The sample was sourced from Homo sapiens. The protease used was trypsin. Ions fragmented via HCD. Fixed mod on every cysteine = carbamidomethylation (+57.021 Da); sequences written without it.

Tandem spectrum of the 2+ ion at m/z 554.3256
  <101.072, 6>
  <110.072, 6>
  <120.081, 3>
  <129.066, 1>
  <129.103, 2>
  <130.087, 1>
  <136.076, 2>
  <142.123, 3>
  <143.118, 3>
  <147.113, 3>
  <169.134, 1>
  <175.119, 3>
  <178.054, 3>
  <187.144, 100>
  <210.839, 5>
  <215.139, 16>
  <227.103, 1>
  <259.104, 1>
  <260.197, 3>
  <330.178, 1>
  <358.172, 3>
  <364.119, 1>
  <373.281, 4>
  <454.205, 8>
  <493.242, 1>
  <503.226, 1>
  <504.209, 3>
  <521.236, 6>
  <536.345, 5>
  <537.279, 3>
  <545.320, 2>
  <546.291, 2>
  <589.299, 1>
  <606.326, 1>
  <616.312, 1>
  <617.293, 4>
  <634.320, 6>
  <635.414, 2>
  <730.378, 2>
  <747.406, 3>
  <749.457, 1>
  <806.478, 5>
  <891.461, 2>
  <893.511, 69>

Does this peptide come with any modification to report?
Modifications to report: none.

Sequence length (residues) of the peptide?
Length: 10 residues.

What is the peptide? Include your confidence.
TISGNVYILK 0.99

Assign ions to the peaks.
187.144 a2; 893.511 y8; 215.139 b2; 806.478 y7; 536.345 y4; 373.281 y3; 358.172 int(SGNV); 260.197 y2; 147.113 y1; 129.103 y1-H2O; 136.076 immonium Y; 545.320 prec-H2O^2; 635.414 y5; 749.457 y6; 130.087 y1-NH3; 259.104 int(SGN)